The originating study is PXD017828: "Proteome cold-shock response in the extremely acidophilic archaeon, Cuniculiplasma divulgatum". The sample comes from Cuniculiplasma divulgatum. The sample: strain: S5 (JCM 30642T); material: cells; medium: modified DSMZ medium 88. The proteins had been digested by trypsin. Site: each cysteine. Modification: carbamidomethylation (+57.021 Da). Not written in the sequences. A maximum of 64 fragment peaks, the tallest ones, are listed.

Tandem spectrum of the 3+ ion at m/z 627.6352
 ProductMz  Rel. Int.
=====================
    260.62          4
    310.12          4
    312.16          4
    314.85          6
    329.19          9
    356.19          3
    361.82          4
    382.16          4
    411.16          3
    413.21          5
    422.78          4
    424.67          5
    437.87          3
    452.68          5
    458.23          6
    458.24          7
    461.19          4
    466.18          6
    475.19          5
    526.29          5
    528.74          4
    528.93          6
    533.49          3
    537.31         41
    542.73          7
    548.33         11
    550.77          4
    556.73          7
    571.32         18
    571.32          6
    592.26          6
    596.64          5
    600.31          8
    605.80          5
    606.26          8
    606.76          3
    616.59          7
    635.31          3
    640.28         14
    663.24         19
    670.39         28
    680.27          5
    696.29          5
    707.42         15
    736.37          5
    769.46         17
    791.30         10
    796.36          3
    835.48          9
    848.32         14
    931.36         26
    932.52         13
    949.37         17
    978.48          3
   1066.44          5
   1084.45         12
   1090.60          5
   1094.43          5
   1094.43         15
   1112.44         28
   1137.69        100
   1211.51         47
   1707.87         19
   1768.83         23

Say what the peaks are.
310.12 → b3
312.16 → y3-NH3
329.19 → y3
411.16 → b4
424.67 → b8++
458.24 → y4
466.18 → b9-H2O++
475.19 → b9++
556.73 → b10++
571.32 → y5
606.26 → b11++
663.24 → b6
670.39 → y6
769.46 → y7
791.30 → b7
796.36 → b15-H2O++
848.32 → b8
931.36 → b9-H2O
932.52 → y8
949.37 → b9
1084.45 → a10
1090.60 → y10
1094.43 → b10-H2O
1112.44 → b10
1211.51 → b11

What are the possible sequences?
HGDTHDQGTYVVIEGPR - 99%

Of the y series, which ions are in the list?
y3, y4, y5, y6, y7, y8 and y10.